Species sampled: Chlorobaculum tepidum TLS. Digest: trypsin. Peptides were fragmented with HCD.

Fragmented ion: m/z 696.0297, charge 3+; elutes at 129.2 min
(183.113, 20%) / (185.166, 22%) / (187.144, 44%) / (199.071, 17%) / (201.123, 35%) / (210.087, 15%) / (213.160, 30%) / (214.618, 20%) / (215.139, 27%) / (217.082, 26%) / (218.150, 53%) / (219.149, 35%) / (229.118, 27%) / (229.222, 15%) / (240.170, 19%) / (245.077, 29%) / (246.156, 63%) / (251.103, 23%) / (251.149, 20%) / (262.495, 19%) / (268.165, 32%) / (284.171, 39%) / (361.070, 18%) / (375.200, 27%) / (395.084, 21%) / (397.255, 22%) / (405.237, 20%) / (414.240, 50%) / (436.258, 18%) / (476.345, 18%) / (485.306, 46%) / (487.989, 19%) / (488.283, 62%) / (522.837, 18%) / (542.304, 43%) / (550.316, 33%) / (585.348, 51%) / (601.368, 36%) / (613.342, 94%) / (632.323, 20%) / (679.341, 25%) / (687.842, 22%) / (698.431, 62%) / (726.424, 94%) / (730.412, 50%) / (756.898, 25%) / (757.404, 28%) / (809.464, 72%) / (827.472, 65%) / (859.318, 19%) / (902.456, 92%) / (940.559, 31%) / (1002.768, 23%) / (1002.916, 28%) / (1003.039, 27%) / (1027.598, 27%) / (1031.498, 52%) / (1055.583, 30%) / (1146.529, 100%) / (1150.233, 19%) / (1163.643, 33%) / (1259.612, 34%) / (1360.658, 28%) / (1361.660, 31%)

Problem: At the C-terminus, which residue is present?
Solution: Arginine (R)

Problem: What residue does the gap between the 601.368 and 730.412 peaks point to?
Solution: The interval measures 129.044 and matches glutamate (E), residue mass 129.043.

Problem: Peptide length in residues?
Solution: The peptide has 19 residues.

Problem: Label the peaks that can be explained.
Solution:
m/z 246.156: y(2)
m/z 375.200: y(3)
m/z 488.283: y(4)
m/z 601.368: y(5)
m/z 730.412: y(6)
m/z 902.456: y(8)
m/z 1031.498: y(9)
m/z 1146.529: y(10)
m/z 1259.612: y(11)
m/z 1360.658: y(12)
m/z 542.304: b(5)
m/z 613.342: b(6)
m/z 726.424: b(7)
m/z 827.472: b(8)
m/z 414.240: b(8)++
m/z 940.559: b(9)
m/z 1055.583: b(10)
m/z 809.464: b(8)-H2O
m/z 405.237: b(8)-H2O++
m/z 585.348: a(6)
m/z 698.431: a(7)
m/z 187.144: int IT-CO
m/z 201.123: int ID-CO
m/z 215.139: int IT
m/z 217.082: int DE-CO
m/z 229.118: int ID
m/z 245.077: int DE
m/z 1361.660: y(12) M+1

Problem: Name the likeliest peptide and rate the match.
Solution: RTGINAITIDEGDELIEAR
Estimated confidence: 99%
Next best: n/a